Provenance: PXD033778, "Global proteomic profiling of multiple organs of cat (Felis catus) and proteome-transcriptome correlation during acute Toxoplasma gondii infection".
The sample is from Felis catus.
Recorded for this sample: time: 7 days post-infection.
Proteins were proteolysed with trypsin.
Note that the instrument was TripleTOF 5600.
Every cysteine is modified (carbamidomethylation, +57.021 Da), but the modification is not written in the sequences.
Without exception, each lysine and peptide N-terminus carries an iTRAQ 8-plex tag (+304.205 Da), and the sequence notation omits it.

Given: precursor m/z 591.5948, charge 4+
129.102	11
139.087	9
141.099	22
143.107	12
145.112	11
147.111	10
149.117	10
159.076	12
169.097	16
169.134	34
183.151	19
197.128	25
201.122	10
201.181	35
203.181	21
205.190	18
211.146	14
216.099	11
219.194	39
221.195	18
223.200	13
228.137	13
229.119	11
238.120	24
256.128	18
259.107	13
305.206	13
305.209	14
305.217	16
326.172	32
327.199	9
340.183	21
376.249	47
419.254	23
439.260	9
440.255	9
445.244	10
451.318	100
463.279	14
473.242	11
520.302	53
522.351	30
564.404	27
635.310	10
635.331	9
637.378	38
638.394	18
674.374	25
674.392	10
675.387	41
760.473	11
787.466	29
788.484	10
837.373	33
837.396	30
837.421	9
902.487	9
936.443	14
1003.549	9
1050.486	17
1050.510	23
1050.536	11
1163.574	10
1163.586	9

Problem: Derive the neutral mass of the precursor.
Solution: 2362.350 Da = 4 × (m/z − 1.00728).

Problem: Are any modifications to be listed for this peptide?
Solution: The answer is no.

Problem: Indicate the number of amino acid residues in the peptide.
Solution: Peptide length = 16 residues.

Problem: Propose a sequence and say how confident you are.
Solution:
- NTDSDVNLVVPLEVIK	99%

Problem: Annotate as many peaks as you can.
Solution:
  451.318 y(1)
  520.302 b(2)
  837.396 b(5)
  564.404 y(2)
  419.254 b(1)
  1050.510 b(7)
  936.443 b(6)
  1163.586 b(8)
  635.331 b(3)

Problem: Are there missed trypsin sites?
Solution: No missed sites.

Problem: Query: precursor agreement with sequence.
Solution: Calculated m/z: 591.5965; error: -2.9 ppm.